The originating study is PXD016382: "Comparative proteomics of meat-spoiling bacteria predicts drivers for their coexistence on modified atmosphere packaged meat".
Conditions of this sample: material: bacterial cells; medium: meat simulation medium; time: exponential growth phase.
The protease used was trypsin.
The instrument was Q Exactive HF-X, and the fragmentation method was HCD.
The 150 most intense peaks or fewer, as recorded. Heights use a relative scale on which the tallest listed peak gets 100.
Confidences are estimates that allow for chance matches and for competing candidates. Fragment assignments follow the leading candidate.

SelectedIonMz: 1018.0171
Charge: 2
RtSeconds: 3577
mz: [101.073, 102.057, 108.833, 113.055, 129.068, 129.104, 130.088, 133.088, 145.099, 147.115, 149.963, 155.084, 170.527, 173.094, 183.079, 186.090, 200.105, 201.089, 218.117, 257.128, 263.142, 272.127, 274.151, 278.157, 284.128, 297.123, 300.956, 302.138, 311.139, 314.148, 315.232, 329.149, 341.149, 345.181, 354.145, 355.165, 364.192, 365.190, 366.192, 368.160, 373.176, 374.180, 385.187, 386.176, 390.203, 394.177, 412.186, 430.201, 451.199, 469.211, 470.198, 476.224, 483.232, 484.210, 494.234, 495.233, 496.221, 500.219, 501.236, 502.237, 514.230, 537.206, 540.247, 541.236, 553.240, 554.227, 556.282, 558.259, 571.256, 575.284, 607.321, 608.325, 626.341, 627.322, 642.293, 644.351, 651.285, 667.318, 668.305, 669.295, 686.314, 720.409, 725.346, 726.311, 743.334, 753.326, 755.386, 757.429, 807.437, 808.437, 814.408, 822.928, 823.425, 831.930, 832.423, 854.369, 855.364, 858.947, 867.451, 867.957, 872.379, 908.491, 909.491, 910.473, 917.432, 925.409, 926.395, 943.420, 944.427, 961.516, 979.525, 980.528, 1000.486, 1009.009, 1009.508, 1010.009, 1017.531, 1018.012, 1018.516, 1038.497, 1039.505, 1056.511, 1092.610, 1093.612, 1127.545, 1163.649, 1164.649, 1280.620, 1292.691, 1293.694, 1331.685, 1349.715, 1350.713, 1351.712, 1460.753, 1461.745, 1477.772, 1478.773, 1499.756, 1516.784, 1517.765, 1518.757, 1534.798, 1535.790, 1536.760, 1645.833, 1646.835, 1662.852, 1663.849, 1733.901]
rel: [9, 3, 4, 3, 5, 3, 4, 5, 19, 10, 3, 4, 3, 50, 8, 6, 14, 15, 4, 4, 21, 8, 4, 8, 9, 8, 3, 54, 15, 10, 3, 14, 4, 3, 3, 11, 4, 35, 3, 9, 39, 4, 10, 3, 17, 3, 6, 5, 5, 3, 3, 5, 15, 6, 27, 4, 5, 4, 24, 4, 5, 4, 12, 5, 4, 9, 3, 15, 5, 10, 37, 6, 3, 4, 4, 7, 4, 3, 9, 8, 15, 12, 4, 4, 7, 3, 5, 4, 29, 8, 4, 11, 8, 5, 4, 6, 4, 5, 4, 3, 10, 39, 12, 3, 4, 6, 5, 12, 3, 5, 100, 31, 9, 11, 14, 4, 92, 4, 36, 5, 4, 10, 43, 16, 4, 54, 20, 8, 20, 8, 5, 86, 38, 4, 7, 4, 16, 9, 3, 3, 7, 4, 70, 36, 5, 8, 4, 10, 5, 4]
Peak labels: 147.115 y1; 278.157 y2; 365.190 y3; 494.234 y4; 607.321 y5; 720.409 y6; 807.437 y7; 908.491 y8; 979.525 y9; 1092.610 y10; 1163.649 y11; 1292.691 y12; 1349.715 y13; 1477.772 y14; 1534.798 y15; 1662.852 y16; 831.930 y16²⁺; 1733.901 y17; 867.451 y17²⁺; 173.094 b2; 302.138 b3; 373.176 b4; 501.236 b5; 558.259 b6; 686.314 b7; 743.334 b8; 872.379 b9; 943.420 b10; 1056.511 b11; 1127.545 b12; 129.104 y1-H2O; 130.088 y1-NH3; 476.224 y4-H2O; 961.516 y9-H2O; 1460.753 y14-NH3; 1516.784 y15-H2O; 1517.765 y15-NH3; 1645.833 y16-NH3; 822.928 y16-H2O²⁺; 155.084 b2-H2O; 284.128 b3-H2O; 355.165 b4-H2O; 484.210 b5-NH3; 540.247 b6-H2O; 541.236 b6-NH3; 668.305 b7-H2O; 669.295 b7-NH3; 726.311 b8-NH3; 854.369 b9-H2O; 925.409 b10-H2O; 926.395 b10-NH3; 1038.497 b11-H2O; 145.099 a2; 345.181 a4; 1009.009 p-H2O²⁺; 1018.012 p²⁺; 183.079 int AE-H2O; 186.090 int QG; 200.105 int AQ; 201.089 int AE; 257.128 int AQG; 272.127 int AEA; 311.139 int EAQ-H2O; 314.148 int QGQ; 329.149 int EAQ; 385.187 int AQGQ; 101.073 Q immonium; 102.057 E immonium; 366.192 y3 M+1; 374.180 b4 M+1; 495.233 y4 M+1; 502.237 b5 M+1; 608.325 y5 M+1; 808.437 y7 M+1; 823.425 y16-H2O²⁺ M+1; 867.957 y17²⁺ M+1; 909.491 y8 M+1; 944.427 b10 M+1; 980.528 y9 M+1; 1009.508 p-H2O²⁺ M+1; 1010.009 p-H2O²⁺ M+2; 1039.505 b11-H2O M+1; 1093.612 y10 M+1; 1164.649 y11 M+1; 1293.694 y12 M+1; 1350.713 y13 M+1; 1351.712 y13 M+2; 1461.745 y14-NH3 M+1; 1478.773 y14 M+1; 1518.757 y15-NH3 M+1; 1535.790 y15 M+1; 1646.835 y16-NH3 M+1; 1663.849 y16 M+1
Best candidate: TAEAQGQGEAIATSILESMK
Certainty: 99%
Chemical formula: C84H143N23O33S
Monoisotopic mass: 2033.9939 Da
Share of listed intensity explained: 77%
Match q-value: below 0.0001
Neutral mass: 2034.020 Da